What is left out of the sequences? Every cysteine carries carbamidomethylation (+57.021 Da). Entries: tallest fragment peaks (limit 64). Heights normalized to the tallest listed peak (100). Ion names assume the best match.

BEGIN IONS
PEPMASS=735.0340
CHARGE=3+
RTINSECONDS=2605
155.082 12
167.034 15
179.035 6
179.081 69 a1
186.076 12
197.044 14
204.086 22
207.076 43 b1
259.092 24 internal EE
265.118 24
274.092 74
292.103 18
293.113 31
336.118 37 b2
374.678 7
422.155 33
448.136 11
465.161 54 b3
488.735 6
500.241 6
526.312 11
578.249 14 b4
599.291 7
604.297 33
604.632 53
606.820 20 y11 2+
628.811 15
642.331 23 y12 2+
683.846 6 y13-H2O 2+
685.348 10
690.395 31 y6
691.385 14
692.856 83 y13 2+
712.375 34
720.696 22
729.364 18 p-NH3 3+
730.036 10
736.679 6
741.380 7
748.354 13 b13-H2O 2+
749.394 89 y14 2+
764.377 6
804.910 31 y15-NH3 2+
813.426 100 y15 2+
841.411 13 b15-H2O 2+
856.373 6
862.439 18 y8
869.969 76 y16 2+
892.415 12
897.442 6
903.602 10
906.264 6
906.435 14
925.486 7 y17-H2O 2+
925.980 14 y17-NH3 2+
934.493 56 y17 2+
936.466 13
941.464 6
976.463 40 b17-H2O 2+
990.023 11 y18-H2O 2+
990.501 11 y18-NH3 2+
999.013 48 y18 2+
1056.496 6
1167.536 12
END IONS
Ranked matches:
1. [Carbamyl]-YEELQITAGRHGDSVRNSK (99%)
Modified residues: carbamylation on the N-terminus
Mass error: +1.1 ppm
Share of listed intensity explained: 61%
Bond coverage: 10 of 18
Protein's organism: Homo sapiens
Observed mass: 2202.080 Da
Residues the ladder does not order: G9-H11, G12-D13, S14-K19

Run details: Sampled organism(s): Homo sapiens. Sample conditions: strain: U2OS; treatment: hydroxyurea; time: 2 h; extract: His10-SUMO-2 conjugate purification (denaturing). Proteins were digested with trypsin. Note that fragmentation was by HCD.